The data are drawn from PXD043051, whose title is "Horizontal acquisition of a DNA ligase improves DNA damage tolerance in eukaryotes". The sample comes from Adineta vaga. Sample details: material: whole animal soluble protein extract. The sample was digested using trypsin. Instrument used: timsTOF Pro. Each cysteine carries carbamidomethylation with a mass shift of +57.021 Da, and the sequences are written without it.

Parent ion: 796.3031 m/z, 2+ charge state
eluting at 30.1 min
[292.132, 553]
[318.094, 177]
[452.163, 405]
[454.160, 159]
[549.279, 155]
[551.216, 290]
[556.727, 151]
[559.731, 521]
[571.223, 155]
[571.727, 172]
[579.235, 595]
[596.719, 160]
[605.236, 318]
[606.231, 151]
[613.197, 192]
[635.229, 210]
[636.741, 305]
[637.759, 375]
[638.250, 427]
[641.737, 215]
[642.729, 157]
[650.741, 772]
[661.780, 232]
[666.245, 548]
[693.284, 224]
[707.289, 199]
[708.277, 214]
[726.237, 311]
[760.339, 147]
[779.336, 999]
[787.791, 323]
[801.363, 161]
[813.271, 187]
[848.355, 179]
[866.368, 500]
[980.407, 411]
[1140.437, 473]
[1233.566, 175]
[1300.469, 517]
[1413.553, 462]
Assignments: 292.13 y2 +LC, 452.16 y3 +C, 726.24 y5 +NC, 813.27 y6 +S, 637.76 y10 2+, 318.09 b3 +SDD, 666.25 b6 +PNH, 779.34 b7 +I, 866.37 b8 +S, 980.41 b9 +N, 1140.44 b10 +C, 1300.47 b11 +C, 650.74 b11 2+, 1413.55 b12 +L, 707.29 b12 2+, 848.36 b8-H2O, 641.74 b11-H2O 2+, 638.25 a6, 787.79 prec-NH3 2+, 549.28 internal PNHIS
Proposed peptide: SDDPNHISNCCLC
P(correct): 0.99
Mods: only the fixed ones | Formula: C60H94N20O25S3 | Matched intensity: 64% | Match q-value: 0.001 | Precursor neutral mass: 1590.592 Da | Specificity: one end was not made by the enzyme